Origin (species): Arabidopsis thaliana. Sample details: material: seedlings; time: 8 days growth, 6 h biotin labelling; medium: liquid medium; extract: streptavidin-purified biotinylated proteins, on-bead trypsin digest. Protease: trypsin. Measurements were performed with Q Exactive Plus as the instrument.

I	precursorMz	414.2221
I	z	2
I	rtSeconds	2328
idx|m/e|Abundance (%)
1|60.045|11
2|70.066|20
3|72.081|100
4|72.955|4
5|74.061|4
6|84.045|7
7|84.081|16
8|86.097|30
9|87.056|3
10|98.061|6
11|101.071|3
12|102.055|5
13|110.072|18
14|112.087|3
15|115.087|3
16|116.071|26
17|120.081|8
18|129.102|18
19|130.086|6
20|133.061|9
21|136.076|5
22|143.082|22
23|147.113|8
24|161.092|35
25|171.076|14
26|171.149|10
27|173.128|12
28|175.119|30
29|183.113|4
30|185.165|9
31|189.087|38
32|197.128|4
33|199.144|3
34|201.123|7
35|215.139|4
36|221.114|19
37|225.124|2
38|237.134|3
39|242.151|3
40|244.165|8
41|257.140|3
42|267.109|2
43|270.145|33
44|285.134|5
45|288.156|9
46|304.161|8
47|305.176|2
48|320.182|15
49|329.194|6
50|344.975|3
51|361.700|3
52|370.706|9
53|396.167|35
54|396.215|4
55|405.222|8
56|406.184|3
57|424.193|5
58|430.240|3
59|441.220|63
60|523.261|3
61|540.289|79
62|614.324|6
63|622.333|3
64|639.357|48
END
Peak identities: 60.045 is a1; 72.081 is V immonium; 74.061 is T immonium; 84.045 is E-H2O immonium; 102.055 is E immonium; 110.072 is H immonium; 112.087 is R-NH3 immonium; 161.092 is a2; 171.076 is b2-H2O; 171.149 is VV-CO internal; 173.128 is TV-CO internal; 175.119 is y1; 183.113 is TV-H2O internal; 189.087 is b2; 199.144 is VV internal; 201.123 is TV internal; 237.134 is VH internal; 267.109 is HE internal; 270.145 is b3-H2O; 288.156 is b3; 304.161 is y2; 320.182 is y5(2+); 361.700 is y6-H2O(2+); 370.706 is y6(2+); 424.193 is y3-NH3; 441.220 is y3; 523.261 is y4-NH3; 540.289 is y4; 622.333 is y5-NH3; 639.357 is y5
Sequence: STVVHER
Confidence: confident, 99%
Other contenders: -
Modified residues: none
Calculated monoisotopic mass: 826.4297 Da
Error: -0.1 ppm
Intensity explained: 65%
Bond coverage: 6 of 6
Peptide ends: one end was not made by the enzyme
Residues whose order the peaks leave open: none